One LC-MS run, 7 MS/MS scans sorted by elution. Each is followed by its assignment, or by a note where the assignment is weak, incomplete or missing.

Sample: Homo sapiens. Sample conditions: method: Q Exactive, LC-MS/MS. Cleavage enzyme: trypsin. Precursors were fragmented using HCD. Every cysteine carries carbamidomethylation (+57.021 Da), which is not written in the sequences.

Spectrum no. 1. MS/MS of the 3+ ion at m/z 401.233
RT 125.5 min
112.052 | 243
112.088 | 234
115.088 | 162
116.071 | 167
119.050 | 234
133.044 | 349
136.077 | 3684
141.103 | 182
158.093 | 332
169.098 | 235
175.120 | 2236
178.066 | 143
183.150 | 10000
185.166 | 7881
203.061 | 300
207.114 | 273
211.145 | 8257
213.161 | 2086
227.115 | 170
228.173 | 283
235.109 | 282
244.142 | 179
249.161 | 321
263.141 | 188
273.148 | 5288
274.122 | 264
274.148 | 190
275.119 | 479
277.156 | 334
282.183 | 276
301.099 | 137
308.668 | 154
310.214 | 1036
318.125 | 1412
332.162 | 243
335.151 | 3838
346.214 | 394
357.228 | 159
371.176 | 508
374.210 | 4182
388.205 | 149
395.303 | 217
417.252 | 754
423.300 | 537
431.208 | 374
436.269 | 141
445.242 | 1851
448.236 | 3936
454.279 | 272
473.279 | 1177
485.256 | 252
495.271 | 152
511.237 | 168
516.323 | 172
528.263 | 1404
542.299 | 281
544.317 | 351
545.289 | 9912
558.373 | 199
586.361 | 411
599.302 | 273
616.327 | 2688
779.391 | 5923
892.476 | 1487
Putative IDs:
1. VIPLYAPLCR, probability 99%
Chemical formula: C56H92N14O13S; Matched intensity: 90%; Bonds covered: 8 of 9; Source protein: All-trans-retinol dehydrogenase [NAD(+)] ADH4 (ADH4, P08319); Taxon: Homo sapiens; Precursor neutral mass: 1200.677 Da; Residues the ladder does not order: V1-I2
Annotation:
m/z 112.088: imm. R-NH3
m/z 133.044: imm. C(cam)
m/z 136.077: imm. Y
m/z 141.103: AP-CO internal
m/z 158.093: y1-NH3
m/z 169.098: AP internal
m/z 175.120: y1
m/z 183.150: IP-CO internal
m/z 185.166: a2
m/z 207.114: YA-CO internal
m/z 211.145: IP internal
m/z 213.161: b2
m/z 235.109: YA internal
m/z 249.161: LY-CO internal
m/z 273.148: y4++
m/z 274.122: LC internal
m/z 277.156: LY internal
m/z 282.183: APL internal
m/z 308.668: y5++
m/z 310.214: b3
m/z 318.125: y2-NH3
m/z 332.162: YAP internal
m/z 335.151: y2
m/z 371.176: PLC internal
m/z 374.210: PLY internal
m/z 395.303: a4
m/z 423.300: b4
m/z 431.208: y3-NH3
m/z 448.236: y3
m/z 495.271: y8++
m/z 528.263: y4-NH3
m/z 542.299: PLYAP internal
m/z 545.289: y4
m/z 586.361: b5
m/z 599.302: y5-NH3
m/z 616.327: y5
m/z 779.391: y6
m/z 892.476: y7

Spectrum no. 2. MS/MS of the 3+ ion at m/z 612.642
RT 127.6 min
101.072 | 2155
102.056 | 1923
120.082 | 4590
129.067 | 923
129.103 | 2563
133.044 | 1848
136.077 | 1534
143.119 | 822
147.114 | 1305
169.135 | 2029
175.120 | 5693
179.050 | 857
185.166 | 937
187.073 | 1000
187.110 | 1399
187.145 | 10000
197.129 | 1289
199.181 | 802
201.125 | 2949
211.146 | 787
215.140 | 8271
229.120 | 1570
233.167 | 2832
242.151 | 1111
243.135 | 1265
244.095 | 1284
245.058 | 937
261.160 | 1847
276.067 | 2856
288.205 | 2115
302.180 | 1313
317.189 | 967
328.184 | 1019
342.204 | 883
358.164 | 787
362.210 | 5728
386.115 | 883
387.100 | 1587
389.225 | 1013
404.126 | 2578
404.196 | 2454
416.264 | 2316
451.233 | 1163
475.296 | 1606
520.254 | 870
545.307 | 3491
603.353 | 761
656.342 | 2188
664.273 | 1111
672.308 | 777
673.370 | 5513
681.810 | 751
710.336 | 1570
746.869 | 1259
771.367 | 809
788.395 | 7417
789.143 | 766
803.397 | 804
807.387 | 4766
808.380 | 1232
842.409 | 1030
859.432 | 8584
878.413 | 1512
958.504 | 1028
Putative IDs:
1. TLFIQCDVADQQ(deam)QLR, probability 95%
2. TLFIQCDVADQQQ(deam)LR, probability 5%
Positional isomers that this scan does not fully resolve.
Chemical formula: C78H126N22O27S; Matched intensity: 66%; Bonds covered: 12 of 14; Source protein: 15-hydroxyprostaglandin dehydrogenase [NAD(+)] (HPGD, P15428); Taxon: Homo sapiens; Precursor neutral mass: 1834.904 Da; Residues the ladder does not order: T1-L2, C6-D7
Annotation under the best match:
m/z 101.072: imm. Q
m/z 120.082: imm. F
m/z 133.044: imm. C(cam)
m/z 175.120: y1
m/z 187.073: AD internal
m/z 187.145: a2
m/z 197.129: b2-H2O
m/z 215.140: b2
m/z 233.167: LF-CO internal
m/z 242.151: IQ internal
m/z 244.095: DQ internal
m/z 261.160: LF internal
m/z 276.067: CD internal
m/z 288.205: y2
m/z 362.210: b3
m/z 404.126: QCD internal
m/z 416.264: y3
m/z 475.296: b4
m/z 545.307: y4
m/z 603.353: b5
m/z 656.342: y5-NH3
m/z 672.308: y11-H2O++
m/z 673.370: y5
m/z 771.367: y6-NH3
m/z 788.395: y6
m/z 842.409: y7-NH3
m/z 859.432: y7
m/z 878.413: b7
m/z 958.504: y8

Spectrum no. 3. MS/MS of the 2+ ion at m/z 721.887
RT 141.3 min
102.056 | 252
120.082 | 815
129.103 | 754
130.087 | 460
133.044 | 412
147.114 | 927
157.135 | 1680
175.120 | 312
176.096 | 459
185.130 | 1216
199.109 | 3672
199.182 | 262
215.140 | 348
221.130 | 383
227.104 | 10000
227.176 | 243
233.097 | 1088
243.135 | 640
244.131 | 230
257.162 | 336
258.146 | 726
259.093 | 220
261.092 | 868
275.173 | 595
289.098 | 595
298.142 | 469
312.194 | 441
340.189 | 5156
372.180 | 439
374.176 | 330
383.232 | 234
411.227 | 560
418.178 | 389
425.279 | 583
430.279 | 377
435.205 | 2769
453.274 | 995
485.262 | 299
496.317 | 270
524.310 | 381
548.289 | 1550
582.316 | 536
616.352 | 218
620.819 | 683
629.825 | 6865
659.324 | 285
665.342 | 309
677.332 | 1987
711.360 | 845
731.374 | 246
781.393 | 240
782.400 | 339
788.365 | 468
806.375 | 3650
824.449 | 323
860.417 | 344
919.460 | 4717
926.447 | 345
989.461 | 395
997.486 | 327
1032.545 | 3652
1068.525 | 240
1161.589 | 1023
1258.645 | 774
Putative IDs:
1. LAPQ(deam)ILEEICQK, probability 99%
Chemical formula: C63H107N15O21S; Matched intensity: 88%; Bonds covered: 11 of 11; Source protein: APOBEC1 complementation factor (A1CF, Q9NQ94); Taxon: Homo sapiens; Precursor neutral mass: 1441.759 Da; Residues the ladder does not order: none
Annotation:
m/z 102.056: imm. E
m/z 129.103: y1-H2O
m/z 130.087: y1-NH3
m/z 133.044: imm. C(cam)
m/z 147.114: y1
m/z 157.135: a2
m/z 185.130: b2
m/z 199.109: PQ(deam)-CO internal
m/z 199.182: IL-CO internal
m/z 215.140: Q(deam)I-CO internal
m/z 227.104: PQ(deam) internal
m/z 227.176: IL internal
m/z 243.135: Q(deam)I internal
m/z 257.162: y2-H2O
m/z 258.146: y2-NH3
m/z 259.093: EE internal
m/z 275.173: y2
m/z 289.098: CQ internal
m/z 298.142: APQ(deam) internal
m/z 340.189: PQ(deam)I internal
m/z 372.180: LEE internal
m/z 383.232: a4
m/z 411.227: b4
m/z 418.178: y3-NH3
m/z 435.205: y3
m/z 453.274: PQ(deam)IL internal
m/z 485.262: Q(deam)ILE internal
m/z 496.317: a5
m/z 524.310: b5
m/z 548.289: y4
m/z 582.316: PQ(deam)ILE internal
m/z 620.819: y10-H2O++
m/z 629.825: y10++
m/z 659.324: y5-H2O
m/z 665.342: y11++
m/z 677.332: y5
m/z 711.360: PQ(deam)ILEE internal
m/z 788.365: y6-H2O
m/z 806.375: y6
m/z 919.460: y7
m/z 1032.545: y8
m/z 1161.589: y9
m/z 1258.645: y10

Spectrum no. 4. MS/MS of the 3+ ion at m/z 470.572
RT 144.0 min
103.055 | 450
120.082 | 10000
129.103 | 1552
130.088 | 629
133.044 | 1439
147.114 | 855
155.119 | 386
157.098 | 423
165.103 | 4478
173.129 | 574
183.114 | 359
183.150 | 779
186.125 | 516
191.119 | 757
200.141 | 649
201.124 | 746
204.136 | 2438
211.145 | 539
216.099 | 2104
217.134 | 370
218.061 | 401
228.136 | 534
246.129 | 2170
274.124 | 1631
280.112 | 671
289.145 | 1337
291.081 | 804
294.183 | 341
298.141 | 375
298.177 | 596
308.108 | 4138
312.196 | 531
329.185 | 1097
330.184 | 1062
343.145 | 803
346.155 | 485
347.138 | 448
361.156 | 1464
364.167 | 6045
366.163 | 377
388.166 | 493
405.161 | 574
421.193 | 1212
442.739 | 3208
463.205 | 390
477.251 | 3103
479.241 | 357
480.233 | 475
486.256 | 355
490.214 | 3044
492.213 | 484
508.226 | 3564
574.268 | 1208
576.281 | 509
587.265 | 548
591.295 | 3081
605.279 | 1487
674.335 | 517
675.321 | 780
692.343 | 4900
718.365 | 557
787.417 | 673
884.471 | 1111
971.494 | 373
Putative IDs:
1. FCLSPLTNLCGK, probability 99%
Chemical formula: C61H100N16O18S2; Matched intensity: 85%; Bonds covered: 10 of 11; Source protein: All-trans-retinol dehydrogenase [NAD(+)] ADH4 (ADH4, P08319); Taxon: Homo sapiens; Precursor neutral mass: 1408.694 Da; Residues the ladder does not order: F1-C2
Annotation:
m/z 120.082: imm. F
m/z 129.103: y1-H2O
m/z 130.088: y1-NH3
m/z 133.044: imm. C(cam)
m/z 147.114: y1
m/z 173.129: LS-CO internal
m/z 183.114: LS-H2O internal
m/z 183.150: PL-CO internal
m/z 186.125: y2-H2O
m/z 200.141: NL-CO internal
m/z 201.124: LS internal
m/z 204.136: y2
m/z 211.145: PL internal
m/z 216.099: TN internal
m/z 218.061: CG internal
m/z 228.136: NL internal
m/z 246.129: CL-CO internal
m/z 274.124: CL internal
m/z 280.112: a2
m/z 294.183: PLT-H2O internal
m/z 298.177: LSP internal
m/z 308.108: b2
m/z 312.196: PLT internal
m/z 329.185: LTN internal
m/z 343.145: CLS-H2O internal
m/z 346.155: y3-H2O
m/z 347.138: y3-NH3
m/z 361.156: CLS internal
m/z 364.167: y3
m/z 388.166: NLC internal
m/z 421.193: b3
m/z 442.739: y8-H2O++
m/z 477.251: y4
m/z 480.233: a4
m/z 486.256: y9-H2O++
m/z 490.214: b4-H2O
m/z 508.226: b4
m/z 574.268: y5-NH3
m/z 587.265: b5-H2O
m/z 591.295: y5
m/z 605.279: b5
m/z 674.335: y6-H2O
m/z 675.321: y6-NH3
m/z 692.343: y6
m/z 718.365: b6
m/z 787.417: y7-H2O
m/z 884.471: y8-H2O

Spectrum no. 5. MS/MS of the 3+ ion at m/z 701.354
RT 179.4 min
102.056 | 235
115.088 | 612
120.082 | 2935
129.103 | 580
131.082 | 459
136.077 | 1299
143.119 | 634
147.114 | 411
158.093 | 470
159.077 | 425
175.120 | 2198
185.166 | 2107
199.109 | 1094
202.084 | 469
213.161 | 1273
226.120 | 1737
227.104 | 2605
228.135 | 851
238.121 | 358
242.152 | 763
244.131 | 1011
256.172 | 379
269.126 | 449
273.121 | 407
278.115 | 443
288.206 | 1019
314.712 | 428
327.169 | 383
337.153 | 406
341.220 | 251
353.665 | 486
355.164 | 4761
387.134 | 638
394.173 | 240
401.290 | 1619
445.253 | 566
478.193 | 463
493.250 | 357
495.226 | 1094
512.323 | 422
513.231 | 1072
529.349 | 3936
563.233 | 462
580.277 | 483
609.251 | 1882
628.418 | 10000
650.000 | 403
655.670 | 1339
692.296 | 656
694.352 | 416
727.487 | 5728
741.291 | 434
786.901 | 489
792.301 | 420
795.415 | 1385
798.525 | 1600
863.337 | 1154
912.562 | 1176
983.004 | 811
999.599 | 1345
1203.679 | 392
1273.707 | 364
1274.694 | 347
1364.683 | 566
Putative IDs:
1. GTPEQPQ(deam)CGFSNAVVQILR, probability 99%
Chemical formula: C90H144N26O30S; Matched intensity: 71%; Bonds covered: 11 of 18; Source protein: Glutaredoxin-related protein 5, mitochondrial (GLRX5, Q86SX6); Taxon: Homo sapiens; Precursor neutral mass: 2101.040 Da; Residues the ladder does not order: G1-T2, P3-Q5, P6-F10
Annotation:
m/z 102.056: imm. E
m/z 120.082: imm. F
m/z 131.082: a2
m/z 158.093: y1-NH3
m/z 159.077: b2
m/z 175.120: y1
m/z 199.109: TP internal
m/z 202.084: SN internal
m/z 226.120: QP internal
m/z 227.104: PE internal
m/z 228.135: a3
m/z 238.121: b3-H2O
m/z 242.152: QI internal
m/z 273.121: SNA internal
m/z 288.206: y2
m/z 314.712: y5++
m/z 337.153: PEQ-H2O internal
m/z 341.220: VQI internal
m/z 355.164: PEQ internal
m/z 387.134: PQ(deam)C internal
m/z 401.290: y3
m/z 495.226: b5-H2O
m/z 512.323: y4-NH3
m/z 513.231: b5
m/z 529.349: y4
m/z 628.418: y5
m/z 727.487: y6
m/z 741.291: PEQPQ(deam)C internal
m/z 786.901: y14-NH3++
m/z 795.415: y14++
m/z 798.525: y7
m/z 912.562: y8
m/z 999.599: y9

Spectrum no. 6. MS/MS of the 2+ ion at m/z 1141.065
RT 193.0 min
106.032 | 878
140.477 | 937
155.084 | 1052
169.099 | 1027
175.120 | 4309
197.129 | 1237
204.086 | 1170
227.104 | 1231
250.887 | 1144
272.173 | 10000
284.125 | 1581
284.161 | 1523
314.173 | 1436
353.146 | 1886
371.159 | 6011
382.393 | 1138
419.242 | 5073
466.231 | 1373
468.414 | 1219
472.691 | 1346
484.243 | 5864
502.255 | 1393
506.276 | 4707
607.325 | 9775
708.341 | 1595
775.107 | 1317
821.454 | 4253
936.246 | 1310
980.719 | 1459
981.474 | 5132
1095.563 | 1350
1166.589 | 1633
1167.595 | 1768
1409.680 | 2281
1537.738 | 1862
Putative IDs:
1. EATSILEEN(deam)QALCTITSFPR, probability 45%
2. EATSILEENQ(deam)ALCTITSFPR, probability 45%
Positional isomers that this scan does not fully resolve.
Source protein: Glutamate--cysteine ligase catalytic subunit (GCLC, P48506); Taxon: Homo sapiens; Precursor neutral mass: 2280.115 Da
Annotation under the best match:
m/z 175.120: y1
m/z 272.173: y2
m/z 284.125: b3-H2O
m/z 371.159: b4-H2O
m/z 419.242: y3
m/z 484.243: b5-H2O
m/z 502.255: b5
m/z 506.276: y4
m/z 607.325: y5
m/z 821.454: y7
m/z 981.474: y8
m/z 1537.738: y13

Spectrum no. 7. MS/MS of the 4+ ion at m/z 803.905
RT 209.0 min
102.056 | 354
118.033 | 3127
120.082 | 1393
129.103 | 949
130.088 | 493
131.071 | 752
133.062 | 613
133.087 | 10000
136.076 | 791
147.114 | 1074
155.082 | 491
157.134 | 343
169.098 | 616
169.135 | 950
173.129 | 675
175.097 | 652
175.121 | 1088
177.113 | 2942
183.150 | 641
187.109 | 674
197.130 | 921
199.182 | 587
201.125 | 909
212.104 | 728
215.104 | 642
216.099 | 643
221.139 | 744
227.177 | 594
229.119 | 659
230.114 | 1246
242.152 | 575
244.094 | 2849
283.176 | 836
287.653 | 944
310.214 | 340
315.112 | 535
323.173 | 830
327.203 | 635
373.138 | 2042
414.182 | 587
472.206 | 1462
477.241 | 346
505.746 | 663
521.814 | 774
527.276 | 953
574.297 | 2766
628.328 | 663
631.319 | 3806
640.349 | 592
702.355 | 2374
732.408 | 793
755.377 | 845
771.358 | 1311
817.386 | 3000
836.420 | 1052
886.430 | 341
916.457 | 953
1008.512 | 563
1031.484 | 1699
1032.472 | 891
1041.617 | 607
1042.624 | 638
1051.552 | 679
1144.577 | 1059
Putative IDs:
1. N(deam)QEVIDAISGAITQTPGCVLLDVDAGPSTNR, probability 60%
2. NQ(deam)EVIDAISGAITQTPGCVLLDVDAGPSTNR, probability 30%
Positional isomers that this scan does not fully resolve.
Source protein: Formimidoyltransferase-cyclodeaminase (FTCD, O95954); Taxon: Homo sapiens; Precursor neutral mass: 3211.591 Da
Annotation under the best match:
m/z 102.056: imm. E
m/z 175.121: y1
m/z 216.099: a2
m/z 242.152: GAI internal
m/z 244.094: b2
m/z 287.653: y5++
m/z 315.112: PGC internal
m/z 373.138: b3
m/z 414.182: PGCV internal
m/z 472.206: b4
m/z 477.241: y4
m/z 574.297: y5
m/z 631.319: y6
m/z 640.349: PGCVLL internal
m/z 702.355: y7
m/z 771.358: b7
m/z 817.386: y8
m/z 916.457: y9
m/z 1031.484: y10
m/z 1144.577: y11